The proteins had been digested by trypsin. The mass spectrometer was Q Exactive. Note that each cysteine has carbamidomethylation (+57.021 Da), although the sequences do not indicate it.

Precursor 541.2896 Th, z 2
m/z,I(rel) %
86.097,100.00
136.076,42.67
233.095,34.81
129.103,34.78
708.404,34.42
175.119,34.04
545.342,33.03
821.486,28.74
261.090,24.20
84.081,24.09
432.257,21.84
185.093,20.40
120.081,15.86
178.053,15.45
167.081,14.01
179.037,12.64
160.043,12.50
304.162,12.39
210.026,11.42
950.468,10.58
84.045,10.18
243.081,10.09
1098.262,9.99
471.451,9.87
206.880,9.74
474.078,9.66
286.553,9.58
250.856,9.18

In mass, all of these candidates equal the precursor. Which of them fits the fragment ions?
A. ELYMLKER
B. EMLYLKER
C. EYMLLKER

B

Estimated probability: 99%
Assigned peaks: imm(L/I) (86.097) | imm(Y) (136.076) | a2 (233.095) | y5 (708.404) | y1 (175.119) | y4 (545.342) | y6 (821.486) | b2 (261.090) | imm(K-NH3) (84.081) | y3 (432.257) | y2 (304.162) | imm(E-H2O) (84.045) | b2-H2O (243.081)